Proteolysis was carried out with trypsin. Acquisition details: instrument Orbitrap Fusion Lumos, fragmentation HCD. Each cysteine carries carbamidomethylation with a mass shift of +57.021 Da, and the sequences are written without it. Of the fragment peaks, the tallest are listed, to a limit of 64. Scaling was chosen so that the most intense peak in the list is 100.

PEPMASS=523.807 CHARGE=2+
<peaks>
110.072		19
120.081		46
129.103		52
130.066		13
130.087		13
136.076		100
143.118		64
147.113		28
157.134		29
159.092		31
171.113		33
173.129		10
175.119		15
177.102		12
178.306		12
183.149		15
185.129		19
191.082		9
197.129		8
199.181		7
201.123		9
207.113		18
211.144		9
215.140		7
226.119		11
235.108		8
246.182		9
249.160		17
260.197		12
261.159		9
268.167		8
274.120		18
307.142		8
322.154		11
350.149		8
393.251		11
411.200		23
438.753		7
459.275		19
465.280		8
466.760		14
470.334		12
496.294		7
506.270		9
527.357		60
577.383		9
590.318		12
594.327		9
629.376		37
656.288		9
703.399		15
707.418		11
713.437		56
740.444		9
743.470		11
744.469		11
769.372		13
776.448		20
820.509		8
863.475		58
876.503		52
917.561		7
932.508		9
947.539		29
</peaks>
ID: VAYWGPILK - confident
Bond coverage: 7 of 8 | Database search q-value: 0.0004 | Observed mass: 1045.599 Da
Fragment matches: y1-H2O 129.103, y1-NH3 130.087, immonium Y 136.076, a2 143.118, y1 147.113, immonium W 159.092, b2 171.113, y2 260.197, int GPI 268.167, y7²⁺ 438.753, y4 470.334, y5 527.357, y6 713.437, y7 876.503, y8 947.539